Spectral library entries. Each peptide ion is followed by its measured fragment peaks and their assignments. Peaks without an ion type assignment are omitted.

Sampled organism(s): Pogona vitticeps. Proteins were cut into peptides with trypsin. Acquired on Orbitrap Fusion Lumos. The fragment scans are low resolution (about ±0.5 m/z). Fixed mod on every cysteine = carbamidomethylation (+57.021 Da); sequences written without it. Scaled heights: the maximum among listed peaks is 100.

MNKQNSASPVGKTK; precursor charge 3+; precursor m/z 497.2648
315.21 59 y6 2+
352.25 12 b6 2+
358.79 24 y7 2+
422.39 11 b8-H2O 2+
433.32 25 y4
491.30 13 parent-H2O 3+
532.40 23 y5
611.45 10 y6-H2O
616.36 10 b5
623.05 22 y12 2+
629.41 100 y6
680.00 39 y13 2+
716.43 48 y7
787.50 11 y8
Assignment confidence: 99%

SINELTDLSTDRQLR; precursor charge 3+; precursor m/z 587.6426
173.49 20 a2
175.37 2 y1
201.48 5 b2
444.46 2 b4
494.81 6 y8 2+
552.42 4 y9 2+
572.59 3 y4
603.28 22 y10 2+
659.55 23 y11 2+
724.06 16 y12 2+
728.81 2 b13-H2O 2+
781.08 100 y13 2+
Assignment confidence: 99%

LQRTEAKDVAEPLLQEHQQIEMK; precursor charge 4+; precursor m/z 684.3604
472.03 57 b8 2+
557.08 26 b10 2+
585.97 24 y9 2+
621.70 33 b11 2+
653.80 27 b17 3+
679.44 29 y17 3+
699.41 45 b6
703.23 23 y18 3+
747.22 100 y12 2+
827.46 27 b7
847.64 78 y14 2+
863.69 28 b22 3+
942.51 28 b8
1170.67 29 y9
Assignment confidence: 99%

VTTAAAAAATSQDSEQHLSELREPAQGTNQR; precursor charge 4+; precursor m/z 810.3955
635.58 16 y11 2+
743.63 25 y13 2+ or b16-H2O 2+
775.19 19 y20 3+
804.40 54 y21 3+
861.64 100 y23 3+
885.19 92 y24 3+
932.81 82 y16 2+ or y26 3+
979.86 17 y28 3+ or b29 3+
1013.73 20 y29 3+
1040.75 45 y18 2+
1162.32 36 y20 2+
1205.81 79 y21 2+
1256.28 68 y22 2+
1291.87 45 y23 2+
1327.35 27 y24 2+
Assignment confidence: 99%